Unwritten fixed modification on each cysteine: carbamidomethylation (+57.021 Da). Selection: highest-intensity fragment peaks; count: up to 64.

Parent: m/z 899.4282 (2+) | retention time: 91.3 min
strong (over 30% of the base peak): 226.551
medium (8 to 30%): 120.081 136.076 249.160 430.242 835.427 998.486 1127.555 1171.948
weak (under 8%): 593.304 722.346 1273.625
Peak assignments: y4 (430.242); y5 (593.304); y6 (722.346); y7 (835.427); y8 (998.486); y10 (1273.625); a2 (249.160); imm F (120.081); imm Y (136.076)
Peptide call: YITM[+15.9949]FQYLEYPASR
Match confidence: highly likely, 90%
PTMs: oxidation on M4 | Monoisotopic mass: 1796.8444 Da | Mass error: -1.4 ppm | Bonds covered: 6 of 13 | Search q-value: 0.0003 | Measured neutral mass: 1796.842 Da

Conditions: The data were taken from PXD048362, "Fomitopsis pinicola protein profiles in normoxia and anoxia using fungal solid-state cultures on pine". Species of origin: Fomitopsis pinicola. Protein cleavage by trypsin. The experiment used Orbitrap Exploris 480 as its mass spectrometer.